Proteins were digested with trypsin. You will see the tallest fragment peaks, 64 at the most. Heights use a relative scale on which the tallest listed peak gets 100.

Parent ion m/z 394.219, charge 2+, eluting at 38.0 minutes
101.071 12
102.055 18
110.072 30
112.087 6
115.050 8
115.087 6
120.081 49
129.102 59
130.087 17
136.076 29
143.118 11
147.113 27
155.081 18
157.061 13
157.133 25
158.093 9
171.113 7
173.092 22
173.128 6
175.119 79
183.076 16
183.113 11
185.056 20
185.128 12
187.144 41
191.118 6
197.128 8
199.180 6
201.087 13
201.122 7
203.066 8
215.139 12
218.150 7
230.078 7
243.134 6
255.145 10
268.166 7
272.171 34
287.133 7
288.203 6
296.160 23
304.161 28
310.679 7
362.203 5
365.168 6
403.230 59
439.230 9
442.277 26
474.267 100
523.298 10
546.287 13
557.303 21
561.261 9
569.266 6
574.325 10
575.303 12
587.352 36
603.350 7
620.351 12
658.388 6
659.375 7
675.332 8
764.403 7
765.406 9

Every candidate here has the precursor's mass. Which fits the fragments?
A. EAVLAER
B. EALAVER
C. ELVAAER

Answer: B

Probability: 0.99
Matched peaks:
102.055  a1
112.087  imm R-NH3
158.093  y1-NH3
173.092  a2
175.119  y1
183.076  b2-H2O
201.087  b2
287.133  y2-NH3
296.160  b3-H2O
304.161  y2
403.230  y3
474.267  y4
587.352  y5
658.388  y6